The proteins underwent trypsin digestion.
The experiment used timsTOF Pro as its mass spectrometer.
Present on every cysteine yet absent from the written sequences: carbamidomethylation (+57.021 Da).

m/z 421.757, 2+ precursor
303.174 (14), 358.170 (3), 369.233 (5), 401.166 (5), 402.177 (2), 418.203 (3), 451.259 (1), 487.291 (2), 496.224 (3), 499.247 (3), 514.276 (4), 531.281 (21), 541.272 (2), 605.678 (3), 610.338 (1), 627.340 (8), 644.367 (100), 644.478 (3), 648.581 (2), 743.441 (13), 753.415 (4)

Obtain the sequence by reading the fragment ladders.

Precursor m/z 421.757, charge 2+, neutral mass 841.499 Da.

y series | from C-terminus | start H2O + H+ (19.018):
y2 303.174: +284.156 = a gap (could be Q + R, in either order)
y3 418.203: +115.029 = D
y4 531.281: +113.078 = L/I
y5 644.367: +113.086 = L/I
y6 743.441: +99.074 = V
MH+ - last y ion: 99.07 = V

Together the steps give VVLLD{284.156}, with each open stretch written as its mass. L = Leu or Ile.

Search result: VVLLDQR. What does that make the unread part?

284.156 Da is QR, whose residues add up to 284.160.
The whole peptide comes to 841.502 Da, against 841.499 measured.

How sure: near certain
Labelled peaks:
y5+ 644.367
y4+ 531.281
y2+ 303.174
y6+ 743.441
y5-NH3+ 627.340
y3+ 418.203